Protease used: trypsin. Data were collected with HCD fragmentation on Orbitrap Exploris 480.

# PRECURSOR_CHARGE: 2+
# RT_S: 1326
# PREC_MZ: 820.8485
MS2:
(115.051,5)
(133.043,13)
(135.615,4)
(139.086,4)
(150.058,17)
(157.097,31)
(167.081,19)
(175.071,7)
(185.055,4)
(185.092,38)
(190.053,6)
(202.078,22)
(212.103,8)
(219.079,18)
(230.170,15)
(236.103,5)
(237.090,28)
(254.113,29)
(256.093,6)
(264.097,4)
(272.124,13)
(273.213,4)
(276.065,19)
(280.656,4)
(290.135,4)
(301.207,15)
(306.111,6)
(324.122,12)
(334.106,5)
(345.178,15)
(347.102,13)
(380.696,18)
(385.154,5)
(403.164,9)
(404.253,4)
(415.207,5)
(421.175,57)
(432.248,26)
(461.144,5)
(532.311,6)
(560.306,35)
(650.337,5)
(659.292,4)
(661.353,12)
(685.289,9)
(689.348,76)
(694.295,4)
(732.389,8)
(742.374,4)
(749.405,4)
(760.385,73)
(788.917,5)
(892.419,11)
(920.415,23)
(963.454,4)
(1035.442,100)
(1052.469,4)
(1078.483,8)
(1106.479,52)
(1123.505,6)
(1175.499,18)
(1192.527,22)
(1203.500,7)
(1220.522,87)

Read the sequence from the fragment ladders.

The precursor sits at m/z 820.8485 with charge 2+, so the neutral mass is 1639.682 Da.

y series | from C-terminus | start H2O + H+ (19.018):
y1 150.058: +131.040 = M
y2 237.090: +87.032 = S
y3 324.122: +87.032 = S
y4 421.175: +97.053 = P
Delta (MH+ - last y): 1219.51 = an unassigned stretch

The b ladder begins at 1.007 (a proton) and is read from the N-terminus:
b1 301.207: +300.200 = A with the terminal +229.16
b2 432.248: +131.041 = M
b3 560.306: +128.058 = Q
b4 689.348: +129.042 = E
b5 760.385: +71.037 = A
b6 920.415: +160.030 = C(+57.02)
b7 1035.442: +115.027 = D
b8 1106.479: +71.037 = A
b9 1220.522: +114.043 = N

The spectrum is assigned to [TMT6plex]-AMQEAC[Carbamidomethyl]DANPSSM, calculated mass 1639.684 Da.

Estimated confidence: confident, 99%
Marked peaks:
* 133.04 = imm(C(cam))
* 150.06 = y1
* 157.10 = internal PS-CO
* 167.08 = internal PS-H2O
* 175.07 = internal SS
* 185.09 = internal PS
* 212.10 = internal NP
* 219.08 = y2-H2O
* 230.17 = intact tag
* 237.09 = y2
* 254.11 = internal PSS-H2O
* 272.12 = internal PSS
* 273.21 = a1
* 276.07 = internal C[Carbamidomethyl]D
* 301.21 = b1
* 306.11 = y3-H2O
* 324.12 = y3
* 347.10 = internal AC[Carbamidomethyl]D
* 403.16 = y4-H2O
* 404.25 = a2
* 421.18 = y4
* 432.25 = b2
* 461.14 = internal C[Carbamidomethyl]DAN
* 532.31 = a3
* 560.31 = b3
* 661.35 = a4
* 689.35 = b4
* 732.39 = a5
* 742.37 = b5-H2O
* 760.39 = b5
* 892.42 = a6
* 920.42 = b6
* 1035.44 = b7
* 1078.48 = a8
* 1106.48 = b8
* 1192.53 = a9
* 1203.50 = b9-NH3
* 1220.52 = b9